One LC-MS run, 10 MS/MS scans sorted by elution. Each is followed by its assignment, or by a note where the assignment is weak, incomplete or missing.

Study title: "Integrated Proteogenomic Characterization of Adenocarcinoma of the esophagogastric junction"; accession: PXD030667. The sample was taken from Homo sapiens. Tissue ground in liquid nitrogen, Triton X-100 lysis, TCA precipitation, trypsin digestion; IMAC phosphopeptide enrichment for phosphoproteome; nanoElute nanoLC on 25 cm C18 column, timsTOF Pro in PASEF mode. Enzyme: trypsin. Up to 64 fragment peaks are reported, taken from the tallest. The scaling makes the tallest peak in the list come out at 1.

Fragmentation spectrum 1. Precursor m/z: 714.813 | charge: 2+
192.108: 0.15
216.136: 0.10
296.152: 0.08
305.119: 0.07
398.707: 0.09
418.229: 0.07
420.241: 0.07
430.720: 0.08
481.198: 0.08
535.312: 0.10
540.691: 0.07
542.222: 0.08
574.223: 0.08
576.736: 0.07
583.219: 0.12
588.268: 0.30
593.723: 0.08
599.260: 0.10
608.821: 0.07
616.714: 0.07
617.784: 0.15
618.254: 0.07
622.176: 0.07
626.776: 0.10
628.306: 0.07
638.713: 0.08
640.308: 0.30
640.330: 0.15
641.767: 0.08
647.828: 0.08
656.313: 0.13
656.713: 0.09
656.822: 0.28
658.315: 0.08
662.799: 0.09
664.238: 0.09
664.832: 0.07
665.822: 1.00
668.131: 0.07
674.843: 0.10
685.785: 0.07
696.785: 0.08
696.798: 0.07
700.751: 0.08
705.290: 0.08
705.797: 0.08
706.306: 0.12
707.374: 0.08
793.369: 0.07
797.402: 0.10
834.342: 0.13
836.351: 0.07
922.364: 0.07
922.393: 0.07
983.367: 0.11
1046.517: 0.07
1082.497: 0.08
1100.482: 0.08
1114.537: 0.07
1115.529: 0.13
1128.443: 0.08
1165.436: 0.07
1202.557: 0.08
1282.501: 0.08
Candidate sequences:
1) KSS[Phospho]SYSSSSTTVK	25%
2) KSSSYSS[Phospho]SSTTVK	25%
3) KSSSYSSS[Phospho]STTVK	20%
4) KSSS[Phospho]YSSSSTTVK	15%
These differ only in where the modification sits.
Precursor neutral mass: 1427.611 Da
Fragment assignments under the best match:
b2	216.14
y8(2+)	398.71
y5	535.31
b11-H2O(2+)	583.22
b12(2+)	641.77
p-H3PO4(2+)	665.82
p-NH3(2+)	706.31
y10	1046.52
y11-H3PO4	1115.53
b11-H2O	1165.44
y12-H3PO4	1202.56

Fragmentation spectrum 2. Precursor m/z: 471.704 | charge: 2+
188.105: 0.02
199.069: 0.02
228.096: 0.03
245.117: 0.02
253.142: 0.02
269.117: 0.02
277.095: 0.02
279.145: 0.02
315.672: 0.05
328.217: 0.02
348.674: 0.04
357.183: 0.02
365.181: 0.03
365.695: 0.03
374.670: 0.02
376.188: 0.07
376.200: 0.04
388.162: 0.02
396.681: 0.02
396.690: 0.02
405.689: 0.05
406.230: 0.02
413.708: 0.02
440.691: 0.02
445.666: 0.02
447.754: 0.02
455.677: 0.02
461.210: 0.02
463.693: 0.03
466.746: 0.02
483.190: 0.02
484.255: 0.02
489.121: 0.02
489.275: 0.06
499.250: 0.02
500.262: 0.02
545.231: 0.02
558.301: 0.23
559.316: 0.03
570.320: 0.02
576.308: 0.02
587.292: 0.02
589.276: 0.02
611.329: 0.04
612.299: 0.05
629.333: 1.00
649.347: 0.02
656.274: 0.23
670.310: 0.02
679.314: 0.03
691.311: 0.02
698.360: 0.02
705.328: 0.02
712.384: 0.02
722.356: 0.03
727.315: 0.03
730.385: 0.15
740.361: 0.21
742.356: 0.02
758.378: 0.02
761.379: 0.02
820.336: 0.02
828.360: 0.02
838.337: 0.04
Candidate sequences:
1) NTAS[Phospho]LNSR	99%
Modifications: phosphorylation on S4; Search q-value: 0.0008; Precursor neutral mass: 941.393 Da
Fragment assignments:
a2	188.11
b2-NH3	199.07
y7-H3PO4(2+)	365.70
y3	376.19
y4	489.28
y5-H3PO4	558.30
y6-H3PO4	629.33
y5	656.27
b7-H3PO4	670.31
y6	727.32
y7-H3PO4	730.39
y7	828.36

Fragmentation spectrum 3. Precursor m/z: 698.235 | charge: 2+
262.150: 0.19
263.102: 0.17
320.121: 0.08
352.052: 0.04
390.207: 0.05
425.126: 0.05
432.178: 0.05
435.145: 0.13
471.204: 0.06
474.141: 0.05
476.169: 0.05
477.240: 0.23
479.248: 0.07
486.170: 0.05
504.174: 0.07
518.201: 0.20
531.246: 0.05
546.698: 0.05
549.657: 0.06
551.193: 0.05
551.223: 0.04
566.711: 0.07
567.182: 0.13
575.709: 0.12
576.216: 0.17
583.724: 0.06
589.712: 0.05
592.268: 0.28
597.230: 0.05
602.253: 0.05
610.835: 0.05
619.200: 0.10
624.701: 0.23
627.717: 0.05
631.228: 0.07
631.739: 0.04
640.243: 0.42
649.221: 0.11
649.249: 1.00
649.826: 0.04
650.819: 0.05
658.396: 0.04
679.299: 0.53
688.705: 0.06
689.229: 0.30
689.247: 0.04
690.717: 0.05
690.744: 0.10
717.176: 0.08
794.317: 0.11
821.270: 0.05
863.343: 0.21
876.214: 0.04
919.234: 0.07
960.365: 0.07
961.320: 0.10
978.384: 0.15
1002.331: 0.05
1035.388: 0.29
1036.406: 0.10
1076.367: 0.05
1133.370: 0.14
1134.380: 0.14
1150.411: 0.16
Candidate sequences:
1) FDGDS[Phospho]DSDSQSR	99%
Modifications: phosphorylation on S5; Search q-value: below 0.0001; Precursor neutral mass: 1394.455 Da
Fragment assignments:
y2	262.15
b2	263.10
b3	320.12
y3	390.21
y8-H3PO4(2+)	432.18
b4	435.15
y4	477.24
b5-H3PO4	504.17
y10-H3PO4(2+)	518.20
y10(2+)	567.18
y11-H3PO4(2+)	575.71
y5	592.27
b6-H3PO4	619.20
y11(2+)	624.70
p-H3PO4(2+)	649.25
y6	679.30
p-H2O(2+)	689.23
b6	717.18
y7	794.32
y8-H3PO4	863.34
b8	919.23
y8	961.32
y9-H3PO4	978.38
y10-H3PO4	1035.39
y10	1133.37
y10+i	1134.38
y11-H3PO4	1150.41

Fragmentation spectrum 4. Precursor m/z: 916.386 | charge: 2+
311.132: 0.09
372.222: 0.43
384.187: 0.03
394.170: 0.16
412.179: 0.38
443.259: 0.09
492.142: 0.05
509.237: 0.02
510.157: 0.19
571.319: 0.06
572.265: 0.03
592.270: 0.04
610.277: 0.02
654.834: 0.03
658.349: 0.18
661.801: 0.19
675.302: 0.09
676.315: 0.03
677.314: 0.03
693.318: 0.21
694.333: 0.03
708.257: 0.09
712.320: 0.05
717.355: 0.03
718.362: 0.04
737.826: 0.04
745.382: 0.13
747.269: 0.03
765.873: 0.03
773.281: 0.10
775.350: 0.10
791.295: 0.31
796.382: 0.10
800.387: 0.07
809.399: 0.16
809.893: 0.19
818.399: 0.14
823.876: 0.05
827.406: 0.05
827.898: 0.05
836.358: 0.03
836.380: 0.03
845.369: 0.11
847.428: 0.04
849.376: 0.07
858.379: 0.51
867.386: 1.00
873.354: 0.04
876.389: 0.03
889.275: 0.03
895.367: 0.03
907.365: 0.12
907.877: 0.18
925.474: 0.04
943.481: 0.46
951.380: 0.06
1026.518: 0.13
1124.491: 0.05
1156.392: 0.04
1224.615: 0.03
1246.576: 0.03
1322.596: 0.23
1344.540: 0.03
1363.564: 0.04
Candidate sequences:
1) SPGS[Phospho]TPTT[Phospho]PTSSQAPQK	85%
2) S[Phospho]PGSTPTT[Phospho]PTSSQAPQK	10%
These differ only in where the modification sits.
Modifications: phosphorylation on S4 and phosphorylation on T8; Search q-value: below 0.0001; Precursor neutral mass: 1830.757 Da
Fragment assignments under the best match:
b4-H3PO4	311.13
y3	372.22
internal SQAP	384.19
b5-H3PO4	412.18
y4	443.26
b5-H2O	492.14
b6-H3PO4	509.24
b5	510.16
y5	571.32
internal PTSSQA	572.27
b7-H3PO4	610.28
y6	658.35
y12(2+)	661.80
b7	708.26
y13(2+)	712.32
y7	745.38
y15-H3PO4(2+)	775.35
b8-H3PO4	791.30
y16-H3PO4(2+)	823.88
p-H3PO4(2+)	867.39
b8	889.28
p-H2O(2+)	907.37
y9-H2O	925.47
y9	943.48
y10-H3PO4	1026.52
y10	1124.49
b11-H2O	1156.39
y12-H3PO4	1224.62
y12	1322.60

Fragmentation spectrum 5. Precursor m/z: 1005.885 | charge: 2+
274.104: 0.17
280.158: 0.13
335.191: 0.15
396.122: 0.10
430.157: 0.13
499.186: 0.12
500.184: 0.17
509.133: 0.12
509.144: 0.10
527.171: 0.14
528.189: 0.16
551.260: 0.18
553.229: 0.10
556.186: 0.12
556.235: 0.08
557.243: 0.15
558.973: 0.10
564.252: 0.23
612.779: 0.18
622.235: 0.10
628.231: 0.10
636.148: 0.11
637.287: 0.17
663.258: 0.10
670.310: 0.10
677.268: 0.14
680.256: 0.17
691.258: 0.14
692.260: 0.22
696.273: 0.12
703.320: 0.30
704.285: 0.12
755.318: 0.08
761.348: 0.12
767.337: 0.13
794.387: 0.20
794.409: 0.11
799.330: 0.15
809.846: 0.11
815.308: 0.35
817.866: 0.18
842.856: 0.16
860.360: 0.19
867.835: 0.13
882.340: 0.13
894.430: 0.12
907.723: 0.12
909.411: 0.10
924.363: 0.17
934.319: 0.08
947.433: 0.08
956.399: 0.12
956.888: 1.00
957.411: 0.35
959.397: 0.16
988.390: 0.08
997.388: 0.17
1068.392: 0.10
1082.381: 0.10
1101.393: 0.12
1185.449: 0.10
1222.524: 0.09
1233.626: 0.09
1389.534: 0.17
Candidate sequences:
1) YDDDIS[Phospho]PSEDKDTDSTK	85%
2) YDDDISPS[Phospho]EDKDTDSTK	10%
These differ only in where the modification sits.
Modifications: phosphorylation on S6; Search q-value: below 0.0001; Precursor neutral mass: 2009.755 Da
Fragment assignments under the best match:
y3	335.19
b4	509.14
y5	551.26
b5	622.24
b6-H3PO4	691.26
y7	794.39
y15-H3PO4(2+)	817.87
y8	909.41
y16(2+)	924.36
p-H3PO4(2+)	956.89
p-NH3(2+)	997.39
y11	1222.52
y12	1389.53

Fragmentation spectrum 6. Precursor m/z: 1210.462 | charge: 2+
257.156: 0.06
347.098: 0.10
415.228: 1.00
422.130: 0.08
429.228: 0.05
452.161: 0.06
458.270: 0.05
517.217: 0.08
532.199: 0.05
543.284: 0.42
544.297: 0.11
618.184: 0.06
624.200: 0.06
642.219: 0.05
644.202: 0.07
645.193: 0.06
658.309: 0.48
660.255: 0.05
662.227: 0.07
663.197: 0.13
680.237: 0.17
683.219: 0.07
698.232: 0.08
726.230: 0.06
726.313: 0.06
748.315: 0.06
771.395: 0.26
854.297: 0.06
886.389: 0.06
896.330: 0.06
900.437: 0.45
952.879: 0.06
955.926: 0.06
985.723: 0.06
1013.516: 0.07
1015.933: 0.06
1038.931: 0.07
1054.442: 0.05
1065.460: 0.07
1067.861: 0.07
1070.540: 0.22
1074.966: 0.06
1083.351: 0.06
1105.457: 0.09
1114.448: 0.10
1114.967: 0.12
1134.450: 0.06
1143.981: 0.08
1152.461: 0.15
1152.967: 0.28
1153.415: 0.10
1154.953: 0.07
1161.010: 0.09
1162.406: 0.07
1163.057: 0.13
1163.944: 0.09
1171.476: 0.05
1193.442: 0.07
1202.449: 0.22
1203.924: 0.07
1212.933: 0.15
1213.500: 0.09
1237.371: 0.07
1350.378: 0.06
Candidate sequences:
1) C[Carbamidomethyl]SSSSGGGSS[Phospho]GDEDGLELDGAPGGGK	45%
2) C[Carbamidomethyl]SSSSGGGS[Phospho]SGDEDGLELDGAPGGGK	30%
3) C[Carbamidomethyl]SSSS[Phospho]GGGSSGDEDGLELDGAPGGGK	10%
These differ only in where the modification sits.
Precursor neutral mass: 2418.909 Da
Fragment assignments under the best match:
y5	415.23
b4	422.13
y7	543.28
y8	658.31
y9	771.40
y10	900.44
y11	1013.52
y12	1070.54
b14	1350.38

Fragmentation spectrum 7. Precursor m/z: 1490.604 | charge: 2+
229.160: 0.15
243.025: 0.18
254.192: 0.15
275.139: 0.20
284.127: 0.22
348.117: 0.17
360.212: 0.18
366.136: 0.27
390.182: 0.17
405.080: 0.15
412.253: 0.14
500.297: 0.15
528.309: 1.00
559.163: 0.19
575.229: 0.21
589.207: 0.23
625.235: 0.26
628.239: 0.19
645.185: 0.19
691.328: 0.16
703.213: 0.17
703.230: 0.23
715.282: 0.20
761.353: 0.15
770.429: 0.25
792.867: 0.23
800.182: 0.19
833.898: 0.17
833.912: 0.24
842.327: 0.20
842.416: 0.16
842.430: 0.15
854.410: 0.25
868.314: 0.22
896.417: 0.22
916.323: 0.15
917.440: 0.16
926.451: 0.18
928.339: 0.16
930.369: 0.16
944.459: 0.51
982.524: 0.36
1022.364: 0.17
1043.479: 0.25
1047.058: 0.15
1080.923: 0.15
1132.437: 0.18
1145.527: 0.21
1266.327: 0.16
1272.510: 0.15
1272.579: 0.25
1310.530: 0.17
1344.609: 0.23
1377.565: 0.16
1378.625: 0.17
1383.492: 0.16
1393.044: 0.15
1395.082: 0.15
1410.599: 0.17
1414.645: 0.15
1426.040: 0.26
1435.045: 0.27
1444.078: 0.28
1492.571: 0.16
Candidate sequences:
1) M[Oxidation]AESPC[Carbamidomethyl]SPSGQQPPS[Phospho]PPS[Phospho]PDELPANVK	40%
2) M[Oxidation]AES[Phospho]PC[Carbamidomethyl]SPSGQQPPSPPS[Phospho]PDELPANVK	5%
3) M[Oxidation]AESPC[Carbamidomethyl]S[Phospho]PSGQQPPSPPS[Phospho]PDELPANVK	5%
These differ only in where the modification sits.
Precursor neutral mass: 2979.193 Da
Fragment assignments under the best match:
b3	348.12
y5	528.31
b6-CH4SO	628.24
y7	770.43
y9	982.52

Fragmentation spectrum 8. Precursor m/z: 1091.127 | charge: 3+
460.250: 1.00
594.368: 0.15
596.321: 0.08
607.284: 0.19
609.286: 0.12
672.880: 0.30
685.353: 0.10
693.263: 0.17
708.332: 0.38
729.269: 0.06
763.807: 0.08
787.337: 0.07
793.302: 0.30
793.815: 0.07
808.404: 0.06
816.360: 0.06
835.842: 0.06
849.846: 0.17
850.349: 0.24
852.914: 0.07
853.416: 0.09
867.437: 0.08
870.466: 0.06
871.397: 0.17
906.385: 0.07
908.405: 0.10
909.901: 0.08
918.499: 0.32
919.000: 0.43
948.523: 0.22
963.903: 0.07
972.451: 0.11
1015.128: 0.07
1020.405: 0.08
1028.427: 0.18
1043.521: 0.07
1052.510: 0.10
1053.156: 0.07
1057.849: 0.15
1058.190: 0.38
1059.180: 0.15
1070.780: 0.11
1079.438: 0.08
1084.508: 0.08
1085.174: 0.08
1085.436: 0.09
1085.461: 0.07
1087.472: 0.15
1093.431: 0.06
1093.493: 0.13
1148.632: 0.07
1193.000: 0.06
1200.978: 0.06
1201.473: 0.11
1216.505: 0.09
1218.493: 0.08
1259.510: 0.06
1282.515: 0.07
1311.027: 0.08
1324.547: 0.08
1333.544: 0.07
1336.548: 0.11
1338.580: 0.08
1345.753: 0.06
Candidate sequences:
1) THAVSVSETDDY[Phospho]AEIIDEEDTYTM[Oxidation]PSTR	45%
2) T[Phospho]HAVSVSETDDYAEIIDEEDTYTM[Oxidation]PSTR	20%
3) THAVS[Phospho]VSETDDYAEIIDEEDTYTM[Oxidation]PSTR	15%
4) THAVSVS[Phospho]ETDDYAEIIDEEDTYTM[Oxidation]PSTR	5%
These differ only in where the modification sits.
Precursor neutral mass: 3270.359 Da
Fragment assignments under the best match:
y4	460.25
y5	607.28
b12(2+)	693.26
y6	708.33
y13(2+)	787.34
b14(2+)	793.30
b15(2+)	849.85
b15(2+)+i	850.35
y7	871.40
b16(2+)	906.39
y15(2+)	908.41
b17(2+)	963.90
y8	972.45
b18(2+)	1028.43
p-NH3(3+)	1085.44
y9	1087.47
b21(2+)	1200.98
b21(2+)+i	1201.47
y10	1216.51
b22(2+)	1282.52

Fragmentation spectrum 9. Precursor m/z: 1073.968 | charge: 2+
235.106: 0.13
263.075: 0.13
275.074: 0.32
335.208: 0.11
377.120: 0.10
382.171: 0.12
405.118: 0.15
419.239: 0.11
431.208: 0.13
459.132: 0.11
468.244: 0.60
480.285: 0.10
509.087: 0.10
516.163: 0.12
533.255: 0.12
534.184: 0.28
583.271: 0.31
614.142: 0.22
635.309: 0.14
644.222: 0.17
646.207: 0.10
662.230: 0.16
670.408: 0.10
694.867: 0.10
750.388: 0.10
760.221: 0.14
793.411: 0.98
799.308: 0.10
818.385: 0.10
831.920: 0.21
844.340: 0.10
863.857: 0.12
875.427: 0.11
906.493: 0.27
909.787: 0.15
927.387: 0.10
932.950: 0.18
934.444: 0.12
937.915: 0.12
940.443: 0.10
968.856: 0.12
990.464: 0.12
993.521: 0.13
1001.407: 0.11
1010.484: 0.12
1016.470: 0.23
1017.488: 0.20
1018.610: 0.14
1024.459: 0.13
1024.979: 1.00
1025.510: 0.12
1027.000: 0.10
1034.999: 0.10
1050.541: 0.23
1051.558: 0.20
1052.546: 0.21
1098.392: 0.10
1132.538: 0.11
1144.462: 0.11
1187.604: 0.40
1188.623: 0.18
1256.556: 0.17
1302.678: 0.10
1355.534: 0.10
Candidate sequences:
1) S[Phospho]DDSFQSLHGSLPLDSFSK	98%
Modifications: phosphorylation on S1; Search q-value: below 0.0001; Precursor neutral mass: 2145.921 Da
Fragment assignments:
internal SF	235.11
y4	468.24
b5-H3PO4	534.18
y5	583.27
b5-H2O	614.14
b6-H3PO4	662.23
b6	760.22
y7	793.41
y15(2+)	831.92
y16(2+)	875.43
y8	906.49
y17(2+)	932.95
y18(2+)	990.46
y9	993.52
p-H3PO4(2+)	1024.98
y10	1050.54
y11	1187.60
b12-H3PO4	1256.56

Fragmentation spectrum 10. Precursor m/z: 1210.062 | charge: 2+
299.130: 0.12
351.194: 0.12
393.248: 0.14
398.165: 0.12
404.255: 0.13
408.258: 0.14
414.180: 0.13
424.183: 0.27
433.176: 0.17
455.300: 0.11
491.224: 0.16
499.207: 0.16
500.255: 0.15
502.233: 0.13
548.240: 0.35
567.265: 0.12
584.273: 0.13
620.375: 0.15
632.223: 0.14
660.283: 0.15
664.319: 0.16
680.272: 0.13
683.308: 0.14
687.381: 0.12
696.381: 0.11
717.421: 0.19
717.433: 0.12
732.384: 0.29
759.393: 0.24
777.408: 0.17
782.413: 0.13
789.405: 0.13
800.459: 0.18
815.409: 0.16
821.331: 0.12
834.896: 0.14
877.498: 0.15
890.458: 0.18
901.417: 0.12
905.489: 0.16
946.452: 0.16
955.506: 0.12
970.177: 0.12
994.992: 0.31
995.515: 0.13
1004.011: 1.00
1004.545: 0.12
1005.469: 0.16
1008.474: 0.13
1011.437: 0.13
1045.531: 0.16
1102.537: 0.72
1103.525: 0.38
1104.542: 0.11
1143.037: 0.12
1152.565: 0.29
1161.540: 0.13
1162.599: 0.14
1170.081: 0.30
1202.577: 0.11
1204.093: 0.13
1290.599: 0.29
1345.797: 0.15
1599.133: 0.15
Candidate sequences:
1) GSST[Phospho]PPGPIAALGMPDTGPGSSSLGK	70%
2) GSS[Phospho]TPPGPIAALGMPDTGPGSSSLGK	10%
3) GS[Phospho]STPPGPIAALGMPDTGPGSSSLGK	5%
These differ only in where the modification sits.
Precursor neutral mass: 2418.109 Da
Fragment assignments under the best match:
y4	404.26
y8	732.38
y9	789.41
y10	890.46
y21(2+)	955.51
y22-H2O(2+)	994.99
y22-NH3(2+)	995.52
y22(2+)	1004.01
y11	1005.47
y23-H3PO4(2+)	1045.53
y12	1102.54
y14	1290.60